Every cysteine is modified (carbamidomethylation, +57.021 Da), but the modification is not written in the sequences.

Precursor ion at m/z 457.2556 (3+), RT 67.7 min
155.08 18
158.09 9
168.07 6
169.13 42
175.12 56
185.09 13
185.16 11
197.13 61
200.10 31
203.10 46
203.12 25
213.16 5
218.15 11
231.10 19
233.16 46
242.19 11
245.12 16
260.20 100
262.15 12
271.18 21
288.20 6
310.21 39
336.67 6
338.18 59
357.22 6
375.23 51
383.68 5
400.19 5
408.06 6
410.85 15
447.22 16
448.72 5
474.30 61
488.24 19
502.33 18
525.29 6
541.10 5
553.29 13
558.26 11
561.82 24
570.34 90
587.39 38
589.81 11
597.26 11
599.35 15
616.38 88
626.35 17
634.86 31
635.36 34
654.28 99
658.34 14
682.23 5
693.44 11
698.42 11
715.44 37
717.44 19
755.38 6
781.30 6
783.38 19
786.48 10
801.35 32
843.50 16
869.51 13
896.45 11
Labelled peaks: 175.12 -> y(1), 262.15 -> y(2), 375.23 -> y(3), 474.30 -> y(4), 587.39 -> y(5), 715.44 -> y(6), 570.34 -> y(10)^2+, 634.86 -> y(11)^2+, 231.10 -> b(2), 558.26 -> b(5), 896.45 -> b(8), 158.09 -> y(1)-NH3, 245.12 -> y(2)-NH3, 357.22 -> y(3)-H2O, 698.42 -> y(6)-NH3, 561.82 -> y(10)-NH3^2+, 626.35 -> y(11)-NH3^2+, 383.68 -> b(7)-NH3^2+, 589.81 -> b(11)-NH3^2+, 203.10 -> a(2), 635.36 -> y(11)^2+ isotope
Peptide: TENRGPQLVLSR
Est. probability: 99%
Competing matches: none found
Modifications: none; Formula: C57H100N20O19; Precursor mass error: -1.7 ppm; Matched intensity: 38%; Bonds covered: 9 of 11; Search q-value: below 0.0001; Protein: Transcription termination/antitermination protein NusA (nusA, Q9HV54); Position in protein: 190-201; Organism: Pseudomonas aeruginosa; Order not fixed by the main ion series: N3-G5

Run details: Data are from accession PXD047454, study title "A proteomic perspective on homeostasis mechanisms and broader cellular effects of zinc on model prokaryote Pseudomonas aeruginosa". This one is from Pseudomonas aeruginosa PAO1. Recorded for this sample: material: cells; medium: M9 minimal medium; time: 16 h (mid-log phase). The digest was prepared with trypsin. Analysis was carried out on Q Exactive.